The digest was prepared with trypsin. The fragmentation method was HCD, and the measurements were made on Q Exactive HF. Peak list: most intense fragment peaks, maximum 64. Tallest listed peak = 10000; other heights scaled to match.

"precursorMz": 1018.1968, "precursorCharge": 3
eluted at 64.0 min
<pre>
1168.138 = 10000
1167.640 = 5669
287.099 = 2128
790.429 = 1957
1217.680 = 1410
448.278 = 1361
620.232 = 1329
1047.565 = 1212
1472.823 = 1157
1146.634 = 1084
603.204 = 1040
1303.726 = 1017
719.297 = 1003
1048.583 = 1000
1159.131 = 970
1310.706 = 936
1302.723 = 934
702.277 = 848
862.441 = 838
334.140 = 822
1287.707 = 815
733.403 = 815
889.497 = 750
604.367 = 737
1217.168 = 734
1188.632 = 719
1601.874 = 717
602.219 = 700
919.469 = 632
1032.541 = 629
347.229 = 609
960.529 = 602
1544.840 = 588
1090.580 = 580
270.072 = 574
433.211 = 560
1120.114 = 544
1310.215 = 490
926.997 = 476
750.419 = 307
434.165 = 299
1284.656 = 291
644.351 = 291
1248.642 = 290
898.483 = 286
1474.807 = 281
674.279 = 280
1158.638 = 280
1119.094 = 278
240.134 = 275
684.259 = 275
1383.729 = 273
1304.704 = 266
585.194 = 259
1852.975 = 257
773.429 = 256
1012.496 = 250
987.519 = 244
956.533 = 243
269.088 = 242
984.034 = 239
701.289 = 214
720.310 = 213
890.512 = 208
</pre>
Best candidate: NGDFGEVPGITLGH[+57.0215]EGVGVVTAVGEGVTSLK
Est. probability: 0.60
Other possibilities: something else (0.40)
Neutral mass: 3051.569 Da
Ion assignments: 269.088 [b3-H2O] | 270.072 [b3-NH3] | 287.099 [b3] | 334.140 [FGE internal] | 347.229 [y3] | 433.211 [FGEV internal] | 434.165 [b4] | 448.278 [y4] | 602.219 [b6-H2O] | 603.204 [b6-NH3] | 604.367 [y6] | 620.232 [b6] | 701.289 [b7-H2O] | 702.277 [b7-NH3] | 719.297 [b7] | 733.403 [y7] | 790.429 [y8] | 889.497 [y9] | 898.483 [y18 2+] | 926.997 [y19 2+] | 960.529 [y10] | 1012.496 [precursor-NH3 3+] | 1090.580 [y22 2+] | 1119.094 [y23 2+] | 1158.638 [y24-H2O 2+] | 1159.131 [y24-NH3 2+] | 1167.640 [y24 2+] | 1168.138 [y24 2+ iso1] | 1217.168 [y25 2+] | 1217.680 [y25 2+ iso1] | 1310.215 [y27 2+] | 1310.706 [y27 2+ iso1] | 1383.729 [y28 2+] | 1472.823 [y16] | 1601.874 [y17] | 1852.975 [y19]